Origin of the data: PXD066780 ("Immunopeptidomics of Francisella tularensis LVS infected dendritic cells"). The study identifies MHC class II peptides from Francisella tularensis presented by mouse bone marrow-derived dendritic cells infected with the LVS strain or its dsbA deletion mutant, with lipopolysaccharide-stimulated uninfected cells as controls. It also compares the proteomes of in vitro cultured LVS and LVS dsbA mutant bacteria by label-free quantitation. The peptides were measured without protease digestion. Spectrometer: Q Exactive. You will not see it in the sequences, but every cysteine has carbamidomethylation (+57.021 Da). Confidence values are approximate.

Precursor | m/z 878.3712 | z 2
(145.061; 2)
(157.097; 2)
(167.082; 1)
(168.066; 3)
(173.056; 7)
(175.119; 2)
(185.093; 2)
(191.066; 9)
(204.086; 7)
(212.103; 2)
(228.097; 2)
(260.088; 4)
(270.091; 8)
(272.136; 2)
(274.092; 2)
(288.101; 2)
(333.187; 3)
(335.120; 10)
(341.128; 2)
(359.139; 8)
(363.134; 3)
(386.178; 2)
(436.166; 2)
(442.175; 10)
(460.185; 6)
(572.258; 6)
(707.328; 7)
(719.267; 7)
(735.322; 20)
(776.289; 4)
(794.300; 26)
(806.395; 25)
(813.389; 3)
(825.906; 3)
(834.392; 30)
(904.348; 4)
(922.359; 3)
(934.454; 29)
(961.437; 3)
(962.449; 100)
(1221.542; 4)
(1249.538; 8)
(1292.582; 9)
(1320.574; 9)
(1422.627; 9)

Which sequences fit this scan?
DRNWYVQPSCATSGD - very strong

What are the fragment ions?
- SG internal, 145.06
- PS-CO internal, 157.10
- PS-H2O internal, 167.08
- y2-H2O, 173.06
- PS internal, 185.09
- y2, 191.07
- y3-H2O, 260.09
- b2, 272.14
- b3, 386.18
- b4, 572.26
- a5, 707.33
- b5, 735.32
- y8-H2O, 776.29
- y8, 794.30
- a6, 806.40
- b6, 834.39
- y9-H2O, 904.35
- y9, 922.36
- a7, 934.45
- b7, 962.45

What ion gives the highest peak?
m/z 962.449 represents b7, namely the first 7 residues (DRNWYVQ), charge 1+.

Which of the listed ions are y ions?
y2, y8 and y9.

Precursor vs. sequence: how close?
The calculated value is m/z 878.3732, and the resulting error is -2.3 ppm.